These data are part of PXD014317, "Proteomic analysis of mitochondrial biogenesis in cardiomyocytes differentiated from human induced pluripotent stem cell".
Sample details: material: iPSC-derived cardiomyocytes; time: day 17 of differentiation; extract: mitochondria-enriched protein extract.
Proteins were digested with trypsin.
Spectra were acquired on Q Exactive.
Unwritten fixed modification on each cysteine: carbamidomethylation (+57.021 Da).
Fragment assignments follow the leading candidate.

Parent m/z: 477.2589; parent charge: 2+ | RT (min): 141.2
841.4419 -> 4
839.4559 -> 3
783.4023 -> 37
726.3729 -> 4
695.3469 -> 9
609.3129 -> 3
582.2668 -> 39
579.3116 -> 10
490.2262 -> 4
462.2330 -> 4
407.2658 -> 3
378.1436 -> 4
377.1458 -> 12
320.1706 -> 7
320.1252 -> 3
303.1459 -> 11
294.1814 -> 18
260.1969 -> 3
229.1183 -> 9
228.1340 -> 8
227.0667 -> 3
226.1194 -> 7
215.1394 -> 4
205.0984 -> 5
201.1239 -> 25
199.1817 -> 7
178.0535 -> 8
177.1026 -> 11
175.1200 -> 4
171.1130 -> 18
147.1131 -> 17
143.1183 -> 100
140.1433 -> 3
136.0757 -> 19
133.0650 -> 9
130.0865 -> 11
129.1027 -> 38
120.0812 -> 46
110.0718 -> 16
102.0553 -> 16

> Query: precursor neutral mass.
The calculation (m/z − 1.00728) × 2 returns 952.503 Da.

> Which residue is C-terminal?
K = lysine.

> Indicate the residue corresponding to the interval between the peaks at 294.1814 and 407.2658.
Difference 113.0844, in line with leucine or isoleucine (L/I) (residue mass 113.0841).

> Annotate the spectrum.
y1 147.11
y2 294.18
y3 407.27
y5 579.31
y7 783.40
b2 171.11
b3 228.13
y1-H2O 129.10
y1-NH3 130.09
a2 143.12
int(GF-CO) 177.10
int(DI-CO) 201.12
int(GF) 205.10
int(DI) 229.12
int(FGD) 320.13
int(GFGD) 377.15
imm(F) 120.08

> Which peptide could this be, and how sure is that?
GIGFGDIFK [secure]